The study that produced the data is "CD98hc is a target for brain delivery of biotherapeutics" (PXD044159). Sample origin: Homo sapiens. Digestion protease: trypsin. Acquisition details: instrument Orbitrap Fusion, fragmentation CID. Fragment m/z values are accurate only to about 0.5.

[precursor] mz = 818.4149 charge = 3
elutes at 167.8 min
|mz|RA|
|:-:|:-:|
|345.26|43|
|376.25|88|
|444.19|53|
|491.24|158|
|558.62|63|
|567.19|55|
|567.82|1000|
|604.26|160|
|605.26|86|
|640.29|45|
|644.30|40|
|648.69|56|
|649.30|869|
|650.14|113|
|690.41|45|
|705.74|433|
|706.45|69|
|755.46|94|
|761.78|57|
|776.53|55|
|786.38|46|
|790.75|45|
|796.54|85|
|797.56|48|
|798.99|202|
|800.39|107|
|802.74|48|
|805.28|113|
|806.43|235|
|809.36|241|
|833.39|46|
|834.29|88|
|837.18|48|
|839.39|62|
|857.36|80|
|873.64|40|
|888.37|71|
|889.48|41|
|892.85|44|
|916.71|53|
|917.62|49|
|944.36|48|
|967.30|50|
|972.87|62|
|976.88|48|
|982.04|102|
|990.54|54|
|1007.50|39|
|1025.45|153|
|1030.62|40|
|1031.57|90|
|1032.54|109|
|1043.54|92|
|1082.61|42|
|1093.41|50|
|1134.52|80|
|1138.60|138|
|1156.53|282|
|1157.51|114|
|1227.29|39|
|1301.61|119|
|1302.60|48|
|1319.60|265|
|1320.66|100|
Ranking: {"SVNSLDGLASVLYPGC[+57.0215]DTLDK[+229.1629]": 0.99}
Modifications: carbamidomethylation on C16 and a TMT 6/10/11-plex tag on K21; Mass error: -5.3 ppm; Matched intensity: 65%; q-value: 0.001; Precursor neutral mass: 2452.223 Da; Order taken from the database: S1-L5, D6-L8, P14-T18
Interpreted peaks: 376.25 y1, 491.24 y2, 567.82 y8^2, 604.26 y3, 649.30 y9^2, 705.74 y10^2, 755.46 y11^2, 786.38 b8, 798.99 y12^2, 834.29 y13^2, 839.39 b9-H2O, 857.36 b9, 944.36 b10, 972.87 b19-H2O^2, 976.88 y16^2, 982.04 b19^2, 1025.45 b11-H2O, 1043.54 b11, 1134.52 y8, 1138.60 b12-H2O, 1156.53 b12, 1157.51 b12 13C, 1301.61 b13-H2O, 1319.60 b13, 1320.66 b13 13C